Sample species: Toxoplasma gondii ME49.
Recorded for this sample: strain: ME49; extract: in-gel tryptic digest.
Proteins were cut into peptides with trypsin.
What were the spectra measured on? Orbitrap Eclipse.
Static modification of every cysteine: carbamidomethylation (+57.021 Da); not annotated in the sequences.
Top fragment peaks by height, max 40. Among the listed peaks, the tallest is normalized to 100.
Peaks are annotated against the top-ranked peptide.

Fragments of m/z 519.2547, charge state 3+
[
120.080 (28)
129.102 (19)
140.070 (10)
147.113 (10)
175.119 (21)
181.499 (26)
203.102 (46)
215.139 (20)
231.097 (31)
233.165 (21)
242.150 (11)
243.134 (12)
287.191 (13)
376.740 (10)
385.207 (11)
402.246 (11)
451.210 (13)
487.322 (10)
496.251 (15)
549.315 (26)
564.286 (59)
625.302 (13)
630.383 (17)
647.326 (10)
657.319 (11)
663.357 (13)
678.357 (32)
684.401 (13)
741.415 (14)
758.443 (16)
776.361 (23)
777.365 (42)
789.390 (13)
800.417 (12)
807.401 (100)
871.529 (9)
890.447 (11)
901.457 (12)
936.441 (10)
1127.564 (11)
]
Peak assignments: y1 +R at 175.119, y4 +NFQ at 564.286, y5 +V at 663.357, y6 +H at 800.417, y7 +T at 901.457, y9 +PE at 1127.564, y11^2 +GE at 657.319, b2 +IE at 243.134, a2 at 215.139, imm. F at 120.080
Candidate: IEGEPETHVNFQR (confidence 99%)
Backbone bonds with an ion: 7 of 12; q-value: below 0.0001; From protein: Uncharacterized protein (TGME49_251590, S8GA80); Precursor neutral mass: 1554.742 Da
Likely co-fragmented peptide: TEEEFNIR/2 at m/z 519.25, with b2 at 231.097, y3 at 402.246, y4 at 549.315, y5 at 678.357, y6 at 807.401, y7 at 936.441